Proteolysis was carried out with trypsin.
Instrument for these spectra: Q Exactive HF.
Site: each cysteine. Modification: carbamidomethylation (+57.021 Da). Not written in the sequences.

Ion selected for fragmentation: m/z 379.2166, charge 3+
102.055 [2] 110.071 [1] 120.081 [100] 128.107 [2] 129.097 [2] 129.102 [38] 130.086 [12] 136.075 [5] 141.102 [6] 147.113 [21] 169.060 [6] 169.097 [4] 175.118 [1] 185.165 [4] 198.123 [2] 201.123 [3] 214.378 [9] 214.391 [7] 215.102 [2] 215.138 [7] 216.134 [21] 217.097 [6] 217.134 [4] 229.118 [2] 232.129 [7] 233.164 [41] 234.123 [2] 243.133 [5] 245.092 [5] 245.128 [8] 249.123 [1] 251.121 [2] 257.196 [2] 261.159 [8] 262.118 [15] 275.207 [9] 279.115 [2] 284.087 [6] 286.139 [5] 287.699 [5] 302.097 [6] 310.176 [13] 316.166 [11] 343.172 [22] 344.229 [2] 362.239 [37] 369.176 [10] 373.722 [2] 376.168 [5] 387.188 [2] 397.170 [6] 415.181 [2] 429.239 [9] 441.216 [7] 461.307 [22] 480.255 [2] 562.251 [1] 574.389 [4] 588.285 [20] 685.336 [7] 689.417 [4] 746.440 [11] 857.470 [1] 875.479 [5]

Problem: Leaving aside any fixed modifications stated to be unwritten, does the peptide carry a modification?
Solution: No reportable modification.

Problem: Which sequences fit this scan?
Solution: FIEGDLVSKK, probability 0.99

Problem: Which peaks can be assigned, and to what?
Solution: 102.06 is immonium E, 120.08 is immonium F, 129.10 is y1-H2O, 130.09 is y1-NH3, 147.11 is y1, 198.12 is int(SK-H2O), 201.12 is int(DL-CO), 215.14 is int(IE-CO), 216.13 is int(SK), 229.12 is int(DL), 233.16 is a2, 243.13 is int(IE), 257.20 is y2-H2O, 261.16 is b2, 275.21 is y2, 284.09 is int(EGD-H2O), 286.14 is int(GDL), 287.70 is y5^2, 302.10 is int(EGD), 344.23 is y3-H2O, 362.24 is y3, 373.72 is y7^2, 415.18 is int(IEGD), 429.24 is y8-H2O^2, 461.31 is y4, 562.25 is b5, 574.39 is y5, 689.42 is y6, 746.44 is y7, 857.47 is y8-H2O, 875.48 is y8

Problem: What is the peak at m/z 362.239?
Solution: The peak at m/z 362.239 is assigned to y3, which represents the last 3 residues (SKK), charge 1+.